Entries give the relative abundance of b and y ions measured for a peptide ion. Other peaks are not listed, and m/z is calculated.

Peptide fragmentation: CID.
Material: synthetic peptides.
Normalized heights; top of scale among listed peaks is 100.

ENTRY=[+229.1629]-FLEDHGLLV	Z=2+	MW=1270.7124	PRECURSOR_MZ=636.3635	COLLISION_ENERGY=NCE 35
mass height annotation
231.17 2 y2+
436.23 14 b5++
464.74 55 b6++
490.32 2 b2+
521.28 100 b7++
538.33 3 y5+
577.82 74 b8++
619.37 14 b3+
653.36 2 y6+
734.39 9 b4+
871.45 8 b5+
928.47 2 b6+
1041.56 2 b7+

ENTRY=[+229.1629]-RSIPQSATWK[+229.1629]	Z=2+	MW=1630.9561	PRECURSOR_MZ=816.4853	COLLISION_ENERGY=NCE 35
mass height annotation
376.28 36 y1+
386.27 13 b1+
406.25 1 b5++
473.30 11 b2+
485.29 1 b7++
523.80 1 y7++
535.81 3 b8++
562.36 29 y2+
580.34 2 y8++
586.39 24 b3+
628.85 5 b9++
663.40 25 y3+
683.44 2 b4+
734.44 13 y4+
811.50 2 b5+
821.47 9 y5+
898.53 5 b6+
949.53 4 y6+
969.57 14 b7+
1046.58 100 y7+
1070.62 12 b8+
1159.67 16 y8+
1246.70 26 y9+
1256.69 23 b9+

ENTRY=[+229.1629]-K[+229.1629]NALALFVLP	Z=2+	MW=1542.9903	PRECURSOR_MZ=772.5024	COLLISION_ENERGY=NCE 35
mass height annotation
478.82 1 b5++
535.36 6 b6++
608.89 21 b7++
658.43 84 b8++
701.47 1 b2+
714.97 100 b9++
1315.85 1 b8+

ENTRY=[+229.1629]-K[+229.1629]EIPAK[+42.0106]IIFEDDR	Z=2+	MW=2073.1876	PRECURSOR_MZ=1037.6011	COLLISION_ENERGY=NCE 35
mass height annotation
290.15 4 y2+
405.17 10 y3+
454.23 1 y7++
534.22 5 y4+
574.80 2 y9++
584.38 52 b6++
587.43 47 b1+
640.92 37 b7++
679.87 2 y11++
681.28 13 y5+
697.46 29 b8++
716.47 100 b2+
744.39 7 y12++
771.00 8 b9++
794.37 18 y6+
829.55 84 b3+
835.52 4 b10++
893.03 7 b11++
907.45 15 y7+
926.61 6 b4+
950.55 35 b12++
997.64 23 b5+
1077.56 8 y8+
1148.59 4 y9+
1167.75 29 b6+
1245.65 94 y10+
1280.83 27 b7+
1358.73 36 y11+
1393.92 22 b8+
1487.77 25 y12+
1540.99 7 b9+
1670.03 14 b10+
1785.06 44 b11+
1900.08 45 b12+

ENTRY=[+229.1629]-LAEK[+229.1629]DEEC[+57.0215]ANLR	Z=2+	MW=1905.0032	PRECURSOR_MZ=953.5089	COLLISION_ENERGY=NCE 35
mass height annotation
288.20 1 y2+
343.25 6 b1+
402.25 1 y3+
414.29 7 b2+
473.28 6 y4+
543.33 10 b3+
572.83 2 b6++
633.31 26 y5+
637.36 5 b7++
682.35 22 y9++
717.37 4 b8++
746.87 4 y10++
752.89 6 b9++
762.36 22 y6+
782.39 18 y11++
809.91 26 b10++
866.45 26 b11++
891.40 100 y7+
900.59 22 b4+
1006.43 12 y8+
1015.62 98 b5+
1144.66 16 b6+
1273.70 21 b7+
1363.68 12 y9+
1433.73 2 b8+
1492.73 7 y10+
1504.77 3 b9+
1563.76 13 y11+
1618.81 6 b10+
1731.90 11 b11+